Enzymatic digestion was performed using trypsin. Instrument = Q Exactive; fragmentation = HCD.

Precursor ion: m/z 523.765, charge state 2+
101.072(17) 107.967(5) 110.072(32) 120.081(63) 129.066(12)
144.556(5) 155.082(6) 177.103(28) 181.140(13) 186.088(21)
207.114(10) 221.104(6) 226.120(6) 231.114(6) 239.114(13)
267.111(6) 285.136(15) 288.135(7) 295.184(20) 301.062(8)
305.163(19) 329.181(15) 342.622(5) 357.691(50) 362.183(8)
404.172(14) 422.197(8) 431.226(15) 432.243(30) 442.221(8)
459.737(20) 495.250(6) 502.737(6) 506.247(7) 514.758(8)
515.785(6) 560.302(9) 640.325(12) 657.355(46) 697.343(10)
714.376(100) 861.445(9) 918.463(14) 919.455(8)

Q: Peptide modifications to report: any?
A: Yes (a heavy SILAC label on R10).

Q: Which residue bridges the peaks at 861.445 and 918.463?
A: A difference of 57.018 is observed; it matches glycine (G), residue mass 57.021.

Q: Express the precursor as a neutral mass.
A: First m/z − 1.00728, then × 2: 1045.515 Da.

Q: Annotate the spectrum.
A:
| m/z | ion |
|---|---|
| 181.140 | y1 +R[+6.0201] |
| 295.184 | y2 +N |
| 432.243 | y3 +H |
| 560.302 | y4 +Q |
| 657.355 | y5 +P |
| 329.181 | y5²⁺ |
| 714.376 | y6 +G |
| 357.691 | y6²⁺ |
| 861.445 | y7 +F |
| 431.226 | y7²⁺ |
| 918.463 | y8 +G |
| 459.737 | y8²⁺ |
| 495.250 | y9²⁺ +A |
| 129.066 | b2 +GA |
| 186.088 | b3 +G |
| 640.325 | y5-NH3 |
| 697.343 | y6-NH3 |
| 101.072 | a2 |
| 514.758 | p-H2O²⁺ |
| 155.082 | internal GP |
| 226.120 | internal PQ |
| 110.072 | immonium H |
| 120.081 | immonium F |

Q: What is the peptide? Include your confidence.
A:
* GAGFGPQHNR[+6.0201] - 99%

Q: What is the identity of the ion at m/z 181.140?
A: Identity of m/z 181.140: y1 - the last residue (R), charge 1+.

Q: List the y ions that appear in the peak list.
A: y1, y2, y3, y4, y5, y6, y7, y8 and y9.

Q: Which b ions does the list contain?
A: b2 and b3.

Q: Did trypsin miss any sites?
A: None were missed.